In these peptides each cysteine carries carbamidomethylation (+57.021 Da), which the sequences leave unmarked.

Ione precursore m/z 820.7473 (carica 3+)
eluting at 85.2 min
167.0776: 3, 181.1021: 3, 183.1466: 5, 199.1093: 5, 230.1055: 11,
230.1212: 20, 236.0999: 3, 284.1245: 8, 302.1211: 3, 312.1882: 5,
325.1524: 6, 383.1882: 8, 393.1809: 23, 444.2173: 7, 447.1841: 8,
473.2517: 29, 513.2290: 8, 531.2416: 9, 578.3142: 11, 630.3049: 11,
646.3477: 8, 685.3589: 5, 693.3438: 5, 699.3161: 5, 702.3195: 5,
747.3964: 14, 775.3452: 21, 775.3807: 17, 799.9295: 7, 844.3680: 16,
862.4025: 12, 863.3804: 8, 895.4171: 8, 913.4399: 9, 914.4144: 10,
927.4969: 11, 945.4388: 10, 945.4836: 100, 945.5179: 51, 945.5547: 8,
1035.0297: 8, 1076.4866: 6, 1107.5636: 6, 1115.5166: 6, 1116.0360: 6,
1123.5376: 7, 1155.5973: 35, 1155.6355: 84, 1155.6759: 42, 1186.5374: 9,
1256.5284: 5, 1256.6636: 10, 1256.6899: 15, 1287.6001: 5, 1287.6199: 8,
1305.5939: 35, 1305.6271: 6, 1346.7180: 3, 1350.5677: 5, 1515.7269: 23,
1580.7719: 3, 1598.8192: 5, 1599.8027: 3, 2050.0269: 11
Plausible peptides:
- TQYPADVSPSSATPIPTTLEQTR, probability 90%
Formula: C106H170N28O39; Mass error: +0.8 ppm; Explained intensity: 53%; Bonds covered: 7 of 22; From protein: SH3 domain-containing protein (D915_006179, A0A4E0R7Z6); Measured neutral mass: 2459.220 Da; Order not shown by the fragments: T1-Y3, P4-S8, P9-A12, P14-I15, P16-T17, L19-R23
Assignments: 646.35 = y5 | 747.40 = y6 | 945.48 = y8 | 473.25 = y8++ | 1155.64 = y10 | 578.31 = y10++ | 1256.69 = y11 | 1598.82 = y15 | 799.93 = y15++ | 393.18 = b3 | 862.40 = b8 | 1305.59 = b13 | 1515.73 = b15 | 927.50 = y8-H2O | 2050.03 = y20-H2O | 1107.56 = y21-NH3++ | 844.37 = b8-H2O | 1115.52 = b11-H2O | 1186.54 = b12-H2O | 1287.60 = b13-H2O | 284.12 = internal-PAD | 312.19 = internal-TPI | 383.19 = internal-PADV | 447.18 = internal-YPAD

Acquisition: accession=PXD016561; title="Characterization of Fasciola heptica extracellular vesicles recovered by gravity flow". Source organism: Fasciola hepatica. Experimental condition: material: extracellular vesicles from excretory-secretory products; time: adult stage, 5 h culture; extract: gravity flow dialysis isolation. The peptides come from proteins digested with trypsin.